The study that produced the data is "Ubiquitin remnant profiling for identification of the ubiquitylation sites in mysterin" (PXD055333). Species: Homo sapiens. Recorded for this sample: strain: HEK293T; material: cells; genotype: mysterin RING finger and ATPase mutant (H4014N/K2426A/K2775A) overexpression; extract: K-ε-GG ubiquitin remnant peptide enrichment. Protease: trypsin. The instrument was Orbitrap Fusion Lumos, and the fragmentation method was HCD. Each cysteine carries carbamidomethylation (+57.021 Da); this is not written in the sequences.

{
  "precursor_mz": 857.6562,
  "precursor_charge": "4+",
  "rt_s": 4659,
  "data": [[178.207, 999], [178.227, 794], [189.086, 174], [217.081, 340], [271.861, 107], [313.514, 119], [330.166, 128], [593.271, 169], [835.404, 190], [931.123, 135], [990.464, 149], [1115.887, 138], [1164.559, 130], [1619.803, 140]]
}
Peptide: SEIEYYAMLAK(+114.04)TGVHHYSGNNIELGTACGK
Conf.: uncertain
Precursor neutral mass: 3426.596 Da
Marked peaks:
  189.086 a2
  217.081 b2
  330.166 b3
  593.271 y6
  835.404 y8
  990.464 y26^3
  1164.559 y21^2